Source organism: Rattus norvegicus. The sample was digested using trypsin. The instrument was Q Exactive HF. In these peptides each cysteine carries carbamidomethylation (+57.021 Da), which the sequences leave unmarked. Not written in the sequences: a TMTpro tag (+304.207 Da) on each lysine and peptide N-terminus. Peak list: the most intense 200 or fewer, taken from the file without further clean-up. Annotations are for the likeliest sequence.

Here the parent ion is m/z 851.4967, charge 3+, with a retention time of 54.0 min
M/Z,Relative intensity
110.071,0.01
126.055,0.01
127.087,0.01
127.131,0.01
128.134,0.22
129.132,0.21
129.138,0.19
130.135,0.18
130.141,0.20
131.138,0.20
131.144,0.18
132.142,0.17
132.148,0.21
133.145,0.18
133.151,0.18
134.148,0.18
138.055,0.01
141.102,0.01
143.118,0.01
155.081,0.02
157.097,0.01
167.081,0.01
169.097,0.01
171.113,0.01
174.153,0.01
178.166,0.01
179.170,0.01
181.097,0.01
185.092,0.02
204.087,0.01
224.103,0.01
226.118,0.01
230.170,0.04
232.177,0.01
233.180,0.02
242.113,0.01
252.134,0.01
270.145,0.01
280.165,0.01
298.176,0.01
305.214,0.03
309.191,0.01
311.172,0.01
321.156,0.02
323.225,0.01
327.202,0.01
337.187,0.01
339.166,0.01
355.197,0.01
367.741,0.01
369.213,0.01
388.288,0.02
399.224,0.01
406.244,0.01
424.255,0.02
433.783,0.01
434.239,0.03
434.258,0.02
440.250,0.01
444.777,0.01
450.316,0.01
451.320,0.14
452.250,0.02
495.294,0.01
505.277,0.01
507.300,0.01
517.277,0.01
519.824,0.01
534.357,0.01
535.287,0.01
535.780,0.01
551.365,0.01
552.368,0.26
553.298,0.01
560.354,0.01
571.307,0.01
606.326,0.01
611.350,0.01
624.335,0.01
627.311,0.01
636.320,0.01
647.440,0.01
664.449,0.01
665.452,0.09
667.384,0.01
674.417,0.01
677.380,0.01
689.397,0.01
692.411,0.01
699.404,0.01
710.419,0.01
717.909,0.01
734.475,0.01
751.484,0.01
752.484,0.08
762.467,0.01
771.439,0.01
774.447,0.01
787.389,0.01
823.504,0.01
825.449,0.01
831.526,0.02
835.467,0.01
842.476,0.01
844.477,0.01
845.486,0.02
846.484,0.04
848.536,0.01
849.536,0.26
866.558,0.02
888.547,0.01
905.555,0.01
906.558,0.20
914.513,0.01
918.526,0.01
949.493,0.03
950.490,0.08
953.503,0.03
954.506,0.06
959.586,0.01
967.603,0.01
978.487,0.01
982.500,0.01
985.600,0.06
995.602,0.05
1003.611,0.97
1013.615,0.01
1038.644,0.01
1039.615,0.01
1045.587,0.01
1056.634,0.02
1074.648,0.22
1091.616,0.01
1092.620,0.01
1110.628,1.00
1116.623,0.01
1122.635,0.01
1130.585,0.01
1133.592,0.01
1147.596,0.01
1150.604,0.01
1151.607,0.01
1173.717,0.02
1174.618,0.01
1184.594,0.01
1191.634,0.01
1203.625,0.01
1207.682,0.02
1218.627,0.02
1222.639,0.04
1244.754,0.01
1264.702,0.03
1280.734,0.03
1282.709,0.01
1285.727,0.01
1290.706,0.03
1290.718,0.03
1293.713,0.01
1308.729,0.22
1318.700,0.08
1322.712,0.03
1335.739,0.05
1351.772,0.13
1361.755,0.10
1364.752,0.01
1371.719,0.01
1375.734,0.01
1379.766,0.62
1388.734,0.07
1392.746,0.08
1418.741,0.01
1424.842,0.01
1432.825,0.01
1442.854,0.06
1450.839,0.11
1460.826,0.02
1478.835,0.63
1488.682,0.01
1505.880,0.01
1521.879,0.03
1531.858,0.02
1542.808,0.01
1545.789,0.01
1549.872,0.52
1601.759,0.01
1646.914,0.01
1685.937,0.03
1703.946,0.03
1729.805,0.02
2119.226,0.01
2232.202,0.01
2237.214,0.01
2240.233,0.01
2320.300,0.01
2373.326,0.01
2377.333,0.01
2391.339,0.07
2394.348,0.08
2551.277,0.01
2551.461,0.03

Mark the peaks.
127.087: int. PG-28; 127.131: reporter ion; 128.134: reporter ion; 129.132: reporter ion; 129.138: reporter ion; 130.135: reporter ion; 130.141: reporter ion; 131.138: reporter ion; 131.144: reporter ion; 132.142: reporter ion; 132.148: reporter ion; 133.145: reporter ion; 133.151: reporter ion; 134.148: reporter ion; 141.102: int. AP-28; 143.118: int. AV-28; 155.081: int. PG; 157.097: int. PS-28; 167.081: int. PS-18; 169.097: int. AP; 171.113: int. AV; 185.092: int. PS; 224.103: int. GPS-18; 226.118: int. APG; 242.113: int. GPS; 252.134: int. PGP; 270.145: int. PTA; 280.165: int. PSL-18; 298.176: int. PSL; 305.214: cleaved tag; 339.166: int. PGPS; 355.197: int. GPSL; 367.741: y(4)-18^2; 369.213: int. PTAV; 399.224: int. PSLT; 433.783: b(2)^2; 434.258: b(1); 440.250: int. PTAVA; 444.777: y(6)-18^2; 451.320: y(1); 452.250: int. PGPSL; 534.357: y(2)-18; 552.368: y(2); 553.298: int. PGPSLT; 647.440: y(3)-18; 665.452: y(3); 677.380: int. KED; 734.475: y(4)-18; 752.484: y(4); 831.526: y(5)-18; 845.486: precursor-18^3; 849.536: y(5); 866.558: b(2); 888.547: y(6)-18; 906.558: y(6); 967.603: a(3); 985.600: y(7)-18; 995.602: b(3); 1003.611: y(7); 1056.634: y(8)-18; 1074.648: y(8); 1110.628: b(4); 1173.717: y(9); 1207.682: b(5); 1244.754: y(10); 1280.734: a(6); 1290.718: b(6)-18; 1308.729: b(6); 1351.772: a(7); 1361.755: b(7)-18; 1379.766: b(7); 1424.842: y(12)-18; 1442.854: y(12); 1450.839: a(8); 1460.826: b(8)-18; 1478.835: b(8); 1521.879: a(9); 1531.858: b(9)-18; 1549.872: b(9); 1646.914: b(10); 1685.937: b(11)-18; 1703.946: b(11); 2119.226: y(15)

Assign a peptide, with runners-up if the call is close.
EKEDPTAVAPGPSLTK
Reliability: 99%

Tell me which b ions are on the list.
b1, b2, b3, b4, b5, b6, b7, b8, b9, b10 and b11.

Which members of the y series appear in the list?
y1, y2, y3, y4, y5, y6, y7, y8, y9, y10, y12 and y15.